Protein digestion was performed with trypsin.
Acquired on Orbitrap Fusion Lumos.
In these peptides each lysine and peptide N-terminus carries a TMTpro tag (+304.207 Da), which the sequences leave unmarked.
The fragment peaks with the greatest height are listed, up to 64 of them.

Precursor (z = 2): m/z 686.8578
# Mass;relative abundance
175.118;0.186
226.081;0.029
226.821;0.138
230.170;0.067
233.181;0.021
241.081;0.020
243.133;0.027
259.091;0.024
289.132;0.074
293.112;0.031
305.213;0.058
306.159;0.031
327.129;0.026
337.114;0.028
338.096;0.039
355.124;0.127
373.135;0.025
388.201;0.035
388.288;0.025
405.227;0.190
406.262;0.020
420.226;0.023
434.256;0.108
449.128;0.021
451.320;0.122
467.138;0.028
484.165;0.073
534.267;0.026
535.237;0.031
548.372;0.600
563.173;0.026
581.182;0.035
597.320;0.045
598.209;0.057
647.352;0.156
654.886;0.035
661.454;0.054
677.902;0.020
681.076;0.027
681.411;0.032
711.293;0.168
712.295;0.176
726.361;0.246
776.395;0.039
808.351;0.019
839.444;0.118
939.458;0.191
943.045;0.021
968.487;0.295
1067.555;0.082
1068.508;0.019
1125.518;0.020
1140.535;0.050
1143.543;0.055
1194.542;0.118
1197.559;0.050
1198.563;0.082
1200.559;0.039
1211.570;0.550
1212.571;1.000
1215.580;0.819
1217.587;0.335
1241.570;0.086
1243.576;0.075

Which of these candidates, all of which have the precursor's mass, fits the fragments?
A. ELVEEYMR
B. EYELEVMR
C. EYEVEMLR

B = EYELEVMR.

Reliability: 0.99
Peak annotations: 175.118 (y1) | 289.132 (y2-NH3) | 305.213 (intact tag) | 306.159 (y2) | 388.201 (y3-NH3) | 405.227 (y3) | 406.262 (a1) | 434.256 (b1) | 534.267 (y4) | 535.237 (int YELE) | 597.320 (b2) | 647.352 (y5) | 726.361 (b3) | 776.395 (y6) | 839.444 (b4) | 939.458 (y7) | 968.487 (b5) | 1067.555 (b6)